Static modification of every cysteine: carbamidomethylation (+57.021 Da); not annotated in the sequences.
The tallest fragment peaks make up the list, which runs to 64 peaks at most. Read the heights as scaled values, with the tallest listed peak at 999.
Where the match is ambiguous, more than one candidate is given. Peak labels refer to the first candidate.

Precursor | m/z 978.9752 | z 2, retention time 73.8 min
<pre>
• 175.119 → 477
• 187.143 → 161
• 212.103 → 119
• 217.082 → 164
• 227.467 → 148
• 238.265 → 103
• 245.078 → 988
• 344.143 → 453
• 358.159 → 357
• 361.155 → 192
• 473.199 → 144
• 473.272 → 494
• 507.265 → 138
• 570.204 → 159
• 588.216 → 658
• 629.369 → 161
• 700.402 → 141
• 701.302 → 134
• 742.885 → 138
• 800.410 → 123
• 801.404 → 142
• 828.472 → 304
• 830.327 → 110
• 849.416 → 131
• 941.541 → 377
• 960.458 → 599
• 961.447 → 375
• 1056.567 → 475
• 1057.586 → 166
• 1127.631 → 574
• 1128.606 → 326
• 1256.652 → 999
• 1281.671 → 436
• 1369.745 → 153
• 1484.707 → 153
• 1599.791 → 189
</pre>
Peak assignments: y4+ at 473.272; y5+ at 629.369; y6+ at 700.402; y7+ at 828.472; y8+ at 941.541; y9+ at 1056.567; y10+ at 1127.631; y11+ at 1256.652; y12+ at 1369.745; y13++ at 742.885; y14+ at 1599.791; y14++ at 800.410; b2+ at 245.078; b3+ at 358.159; b5+ at 588.216; b6+ at 701.302; b7+ at 830.327; b13+ at 1484.707; b5-H2O+ at 570.204; a2+ at 217.082; internal IDD at 344.143
Peptide matches: {"DEIDDIEADLQARPQTK": "99%"}
Modified residues: none | Formula: C81H133N23O33 | Error: -4.0 ppm | Share of listed intensity explained: 67% | Bond coverage: 12 of 16 | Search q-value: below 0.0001 | Source protein: ParB/Sulfiredoxin domain-containing protein (Pden_3840, A1B8R2) | Position in protein: 170-186 | Organism: Paracoccus denitrificans | Observed mass: 1955.936 Da | Residues the ladder does not order: D1-E2, P14-K17

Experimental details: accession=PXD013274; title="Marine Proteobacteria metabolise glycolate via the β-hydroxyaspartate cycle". Sample source (organism): Paracoccus denitrificans PD1222. Recorded for this sample: strain: PD1222; material: cells; time: mid-exponential phase; extract: SDS lysate, tryptic peptides (SP3). Proteins were subjected to digestion with trypsin. The mass spectrometer was Q Exactive.